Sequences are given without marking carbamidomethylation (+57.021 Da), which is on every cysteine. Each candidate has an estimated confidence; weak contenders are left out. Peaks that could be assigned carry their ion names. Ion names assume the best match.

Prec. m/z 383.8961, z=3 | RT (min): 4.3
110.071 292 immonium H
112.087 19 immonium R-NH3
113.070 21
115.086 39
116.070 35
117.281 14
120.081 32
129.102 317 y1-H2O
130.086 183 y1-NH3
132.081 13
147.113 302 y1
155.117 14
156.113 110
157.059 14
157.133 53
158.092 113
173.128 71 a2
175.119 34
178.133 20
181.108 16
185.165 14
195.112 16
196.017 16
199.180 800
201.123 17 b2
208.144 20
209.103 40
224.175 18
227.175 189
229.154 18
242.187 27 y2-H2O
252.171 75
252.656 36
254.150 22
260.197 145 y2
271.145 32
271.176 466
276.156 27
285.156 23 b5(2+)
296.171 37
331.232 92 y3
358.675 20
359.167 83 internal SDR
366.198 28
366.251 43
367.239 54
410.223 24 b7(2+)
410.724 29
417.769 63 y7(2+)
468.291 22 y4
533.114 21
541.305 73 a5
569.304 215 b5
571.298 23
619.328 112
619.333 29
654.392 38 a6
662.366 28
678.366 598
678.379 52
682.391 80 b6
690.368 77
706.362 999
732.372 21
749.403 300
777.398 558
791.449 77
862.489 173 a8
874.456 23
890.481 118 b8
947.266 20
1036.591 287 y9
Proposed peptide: LSDRPLHALK, secure
Modifications: none | Share of listed intensity explained: 33% | Bond coverage: 8 of 9 | Measured neutral mass: 1148.666 Da

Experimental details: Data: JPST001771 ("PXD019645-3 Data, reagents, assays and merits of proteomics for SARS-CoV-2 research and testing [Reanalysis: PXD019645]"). Proteins were subjected to digestion with trypsin. These spectra were measured on Orbitrap Fusion Lumos.